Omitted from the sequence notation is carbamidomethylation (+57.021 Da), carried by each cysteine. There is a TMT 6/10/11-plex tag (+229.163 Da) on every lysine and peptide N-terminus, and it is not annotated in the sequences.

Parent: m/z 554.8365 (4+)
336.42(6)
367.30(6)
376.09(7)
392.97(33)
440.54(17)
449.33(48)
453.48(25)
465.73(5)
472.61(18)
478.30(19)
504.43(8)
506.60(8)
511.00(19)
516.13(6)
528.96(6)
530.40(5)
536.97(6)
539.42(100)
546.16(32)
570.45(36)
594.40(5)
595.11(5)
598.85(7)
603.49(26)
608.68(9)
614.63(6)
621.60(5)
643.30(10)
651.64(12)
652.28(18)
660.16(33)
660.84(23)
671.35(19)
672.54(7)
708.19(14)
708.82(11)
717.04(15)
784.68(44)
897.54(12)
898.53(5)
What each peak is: 376.09 (y1+ +K), 367.30 (y2++ +K), 453.48 (y4++ +GD), 511.00 (y5++ +N(+0.98)), 539.42 (y6++ +G), 603.49 (y7++ +Q), 660.16 (y8++ +N), 717.04 (y9++ +L), 478.30 (y9+++), 516.13 (y10+++ +L), 671.35 (b5+), 784.68 (b6+ +L), 392.97 (b6++), 897.54 (b7+ +L), 449.33 (b7++), 506.60 (b8++ +N), 570.45 (b9++ +Q), 598.85 (b10++ +G), 594.40 (y7-H2O++), 643.30 (a5+), 440.54 (b7-H2O++ or y8+++), 672.54 (b5+ 13C), 898.53 (b7+ 13C)
Call: GISALLLNQGN(+0.98)GDKK
Posterior probability: 0.95
Intensity explained: 73% | Measured neutral mass: 2215.317 Da | Residues whose order the peaks leave open: G1-L5, G12-D13

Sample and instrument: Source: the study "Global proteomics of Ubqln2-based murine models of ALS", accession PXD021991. Species listed for the study: Homo sapiens and Mus musculus. Sample details: material: hippocampus; tmt channels: Ubqln2 knockout and wild type littermates mixed; method: TMT10-plex SPS-MS3, Orbitrap Fusion; fraction: 6. The digest was prepared with trypsin. Note that fragmentation was by CID. Fragments were measured at unit resolution, so match them within 0.5 m/z.